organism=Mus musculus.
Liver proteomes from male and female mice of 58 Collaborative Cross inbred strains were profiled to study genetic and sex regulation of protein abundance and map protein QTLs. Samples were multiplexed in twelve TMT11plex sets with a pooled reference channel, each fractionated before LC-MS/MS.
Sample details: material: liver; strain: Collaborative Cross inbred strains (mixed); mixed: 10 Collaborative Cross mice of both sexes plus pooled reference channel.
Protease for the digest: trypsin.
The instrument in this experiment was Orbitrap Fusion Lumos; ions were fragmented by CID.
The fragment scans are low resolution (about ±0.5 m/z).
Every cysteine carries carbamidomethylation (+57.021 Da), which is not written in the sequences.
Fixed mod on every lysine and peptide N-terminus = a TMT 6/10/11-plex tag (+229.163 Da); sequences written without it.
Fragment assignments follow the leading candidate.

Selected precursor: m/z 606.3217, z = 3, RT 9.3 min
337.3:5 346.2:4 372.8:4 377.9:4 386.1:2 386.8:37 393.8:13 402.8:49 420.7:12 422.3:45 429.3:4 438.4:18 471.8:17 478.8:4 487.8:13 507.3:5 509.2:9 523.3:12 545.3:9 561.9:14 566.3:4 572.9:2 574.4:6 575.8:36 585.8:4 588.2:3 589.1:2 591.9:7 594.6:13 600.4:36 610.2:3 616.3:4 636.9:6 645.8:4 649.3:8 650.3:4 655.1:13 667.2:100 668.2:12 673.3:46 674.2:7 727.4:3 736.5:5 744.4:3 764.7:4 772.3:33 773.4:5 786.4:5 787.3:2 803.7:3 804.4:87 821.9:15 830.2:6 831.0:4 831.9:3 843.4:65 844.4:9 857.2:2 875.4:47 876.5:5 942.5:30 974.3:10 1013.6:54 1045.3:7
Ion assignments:
346.2	y3 +GNR
509.2	y4 +Y
610.2	y5 +T
667.2	y6 +G
804.4	y7 +H
402.8	y7++
875.4	y8 +A
438.4	y8++
974.3	y9 +V
487.8	y9++
1045.3	y10 +A
523.3	y10++
572.9	y11++ +V
636.9	y13++ +AG
545.3	b3 +SVE
616.3	b4 +A
673.3	b5 +G
772.3	b6 +V
843.4	b7 +A
942.5	b8 +V
471.8	b8++
1013.6	b9 +A
507.3	b9++
575.8	b10++ +H
655.1	b12++ +GT
736.5	b13++ +Y
821.9	b15++ +GN
649.3	y6-H2O
600.4	parent-H2O+++
650.3	y6-H2O M+1
668.2	y6 M+1
674.2	b5 M+1
773.4	b6 M+1
844.4	b7 M+1
876.5	y8 M+1
Sequence: SVEAGVAVAHGTYGNR [very high]
Modifications: only the fixed ones | Calculated monoisotopic mass: 1815.9430 Da | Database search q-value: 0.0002 | Stretches of unproven order: S1-E3, G14-N15